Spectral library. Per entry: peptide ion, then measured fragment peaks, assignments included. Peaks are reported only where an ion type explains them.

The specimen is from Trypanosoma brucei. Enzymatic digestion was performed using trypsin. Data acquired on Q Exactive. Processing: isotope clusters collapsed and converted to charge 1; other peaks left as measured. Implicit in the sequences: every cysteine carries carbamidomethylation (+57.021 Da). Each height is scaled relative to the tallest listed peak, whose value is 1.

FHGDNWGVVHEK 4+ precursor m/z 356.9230
110.072[0.85] <Imm-H>, 120.081[0.36] <Imm-F>, 129.103[1.00] <y1-18>, 130.086[0.18] <y1-17>, 147.113[0.22] <y1>
159.092[0.40] <Imm-W>, 258.144[0.13] <y2-18>, 276.156[0.10] <y2>, 285.136[0.26] <b2>, 366.179[0.11] <internal VHE>
413.215[0.23] <y3>, 512.284[0.26] <y4>, 668.373[0.10] <y6>, 837.426[0.06] <y7-17>
Confidence: firm, 99%